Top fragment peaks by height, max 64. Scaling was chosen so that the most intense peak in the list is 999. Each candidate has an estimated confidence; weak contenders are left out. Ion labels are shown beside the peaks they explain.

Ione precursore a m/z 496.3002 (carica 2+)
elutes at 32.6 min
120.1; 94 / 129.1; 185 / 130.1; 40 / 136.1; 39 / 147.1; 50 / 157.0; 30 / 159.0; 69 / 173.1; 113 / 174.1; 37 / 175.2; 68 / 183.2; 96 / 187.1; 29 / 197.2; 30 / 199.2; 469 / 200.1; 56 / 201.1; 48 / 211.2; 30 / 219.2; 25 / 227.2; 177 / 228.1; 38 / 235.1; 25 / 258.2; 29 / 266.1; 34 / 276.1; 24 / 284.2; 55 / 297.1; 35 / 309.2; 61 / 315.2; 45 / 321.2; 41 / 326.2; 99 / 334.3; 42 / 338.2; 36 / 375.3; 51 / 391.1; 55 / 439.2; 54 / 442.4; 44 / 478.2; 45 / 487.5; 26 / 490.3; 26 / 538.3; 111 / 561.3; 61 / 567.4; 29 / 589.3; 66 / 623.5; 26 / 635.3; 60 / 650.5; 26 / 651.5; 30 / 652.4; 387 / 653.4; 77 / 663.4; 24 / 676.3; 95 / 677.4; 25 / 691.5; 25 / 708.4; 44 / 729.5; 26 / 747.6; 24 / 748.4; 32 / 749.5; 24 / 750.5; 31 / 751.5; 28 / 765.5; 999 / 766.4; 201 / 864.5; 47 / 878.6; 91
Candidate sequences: unassigned
Measured neutral mass: 990.586 Da

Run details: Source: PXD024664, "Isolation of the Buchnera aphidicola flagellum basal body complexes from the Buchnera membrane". This one is from Buchnera aphidicola str. APS (Acyrthosiphon pisum). Recorded for this sample: strain: APS (symbiont of Acyrthosiphon pisum); material: Buchnera cells isolated from pea aphids; host: Acyrthosiphon pisum line LSR1, 4th instar. Enzymatic digestion was performed using trypsin. Data were collected on Orbitrap Fusion. Fragment masses are of low resolution, good to about 0.5 m/z.